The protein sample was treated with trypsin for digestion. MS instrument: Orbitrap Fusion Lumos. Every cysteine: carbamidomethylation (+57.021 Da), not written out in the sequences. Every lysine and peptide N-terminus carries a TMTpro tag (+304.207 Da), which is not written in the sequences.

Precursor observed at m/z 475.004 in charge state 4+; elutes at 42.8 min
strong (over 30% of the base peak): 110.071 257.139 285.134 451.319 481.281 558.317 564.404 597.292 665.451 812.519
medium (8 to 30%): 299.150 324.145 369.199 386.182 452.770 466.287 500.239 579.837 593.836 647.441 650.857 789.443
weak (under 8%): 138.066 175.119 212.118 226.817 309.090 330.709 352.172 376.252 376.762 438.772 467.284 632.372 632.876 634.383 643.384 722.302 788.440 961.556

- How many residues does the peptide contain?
  Its length is 16 residues.

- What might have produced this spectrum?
  RAGAPFGPGANPMHGR
P(correct): 0.99

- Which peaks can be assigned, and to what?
  imm(H) (110.07); y1 (175.12); y5(2+) (299.15); b4(2+) (330.71); y3-NH3 (352.17); y3 (369.20); b6(2+) (452.77); b7(2+) (481.28); y4 (500.24); b9(2+) (558.32); b10(2+) (593.84); y5 (597.29); b4-NH3 (643.38); b11(2+) (650.86); b7 (961.56)

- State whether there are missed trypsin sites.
  Missed cleavage count: 1; located after R1.

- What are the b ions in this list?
  b4, b6, b7, b9, b10 and b11.